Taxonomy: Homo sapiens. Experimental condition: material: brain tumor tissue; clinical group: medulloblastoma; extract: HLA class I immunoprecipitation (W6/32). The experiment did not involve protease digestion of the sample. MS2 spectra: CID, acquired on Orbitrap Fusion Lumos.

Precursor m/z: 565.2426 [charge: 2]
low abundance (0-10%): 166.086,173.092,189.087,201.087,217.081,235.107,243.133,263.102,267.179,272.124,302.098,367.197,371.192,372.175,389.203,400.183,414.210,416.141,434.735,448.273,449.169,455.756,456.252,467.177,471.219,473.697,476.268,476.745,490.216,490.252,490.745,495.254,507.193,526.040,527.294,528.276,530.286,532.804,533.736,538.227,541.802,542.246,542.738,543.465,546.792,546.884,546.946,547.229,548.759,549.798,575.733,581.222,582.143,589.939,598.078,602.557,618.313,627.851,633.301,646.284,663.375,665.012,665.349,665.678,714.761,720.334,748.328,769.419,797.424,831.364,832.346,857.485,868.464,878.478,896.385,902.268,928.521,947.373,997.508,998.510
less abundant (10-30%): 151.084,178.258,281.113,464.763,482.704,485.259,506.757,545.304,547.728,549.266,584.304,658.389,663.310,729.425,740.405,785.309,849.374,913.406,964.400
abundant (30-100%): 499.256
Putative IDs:
1. SEKGFNGEDF (prob. 99%)
Modifications: none; Formula: C49H68N12O19; Calculated mass: 1128.4724 Da; Precursor error: -1.5 ppm; Bond coverage: 7 of 9; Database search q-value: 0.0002; Source protein: Consortin (CNST, Q6PJW8); Organism: Homo sapiens; Precursor neutral mass: 1128.471 Da; Stretches of unproven order: S1-E2, G4-F5
Matched peaks: 166.086 is y1 +F, 281.113 is y2 +D, 467.177 is y4 +GE, 581.222 is y5 +N, 785.309 is y7 +GF, 913.406 is y8 +K, 217.081 is b2 +SE, 549.266 is b5 +KGF, 663.310 is b6 +N, 720.334 is b7 +G, 849.374 is b8 +E, 964.400 is b9 +D, 482.704 is b9(2+), 263.102 is y2-H2O, 449.169 is y4-H2O, 896.385 is y8-NH3, 646.284 is b6-NH3, 831.364 is b8-H2O, 832.346 is b8-NH3, 947.373 is b9-NH3, 473.697 is b9-H2O(2+), 189.087 is a2, 302.098 is int GED, 416.141 is int NGED
Looks chimeric with: AEAQALRQEL (2+), giving 201.087 is b2, 272.124 is b3, 389.203 is y3, 400.183 is b4, 471.219 is b5, 545.304 is y4, 584.304 is b6, 658.389 is y5, 729.425 is y6, 740.405 is b7, 857.485 is y7, 868.464 is b8, 928.521 is y8, 997.508 is b9